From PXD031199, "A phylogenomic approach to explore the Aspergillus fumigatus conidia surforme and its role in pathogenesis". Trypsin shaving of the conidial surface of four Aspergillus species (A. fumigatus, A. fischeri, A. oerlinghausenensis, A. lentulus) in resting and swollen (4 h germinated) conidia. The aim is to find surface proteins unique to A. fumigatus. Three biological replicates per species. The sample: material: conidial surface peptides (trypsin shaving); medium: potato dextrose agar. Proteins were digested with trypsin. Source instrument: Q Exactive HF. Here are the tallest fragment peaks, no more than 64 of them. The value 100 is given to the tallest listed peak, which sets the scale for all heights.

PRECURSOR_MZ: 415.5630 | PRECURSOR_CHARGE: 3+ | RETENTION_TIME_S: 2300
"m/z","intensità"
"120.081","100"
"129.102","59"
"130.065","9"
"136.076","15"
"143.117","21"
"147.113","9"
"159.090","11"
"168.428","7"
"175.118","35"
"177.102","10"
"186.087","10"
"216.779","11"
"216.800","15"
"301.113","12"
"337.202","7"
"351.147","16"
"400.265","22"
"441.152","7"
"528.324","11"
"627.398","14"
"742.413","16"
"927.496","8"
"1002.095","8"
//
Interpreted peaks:
* 120.081 = immonium F
* 175.118 = y1
* 177.102 = a2
* 186.087 = internal-GQ
* 301.113 = internal-GQD
* 400.265 = y3
* 528.324 = y4
* 627.398 = y5
* 742.413 = y6
* 927.496 = y8
Putative peptide: FGIGQDVQPKR
Assignment confidence: 0.99
Mods: none
Elemental formula: C55H89N17O16
Backbone bonds with an ion: 6 of 10
Neutral mass: 1243.667 Da
Termini: one end was not made by the enzyme
Residues the ladder does not order: F1-I3, G4-Q5, P9-K10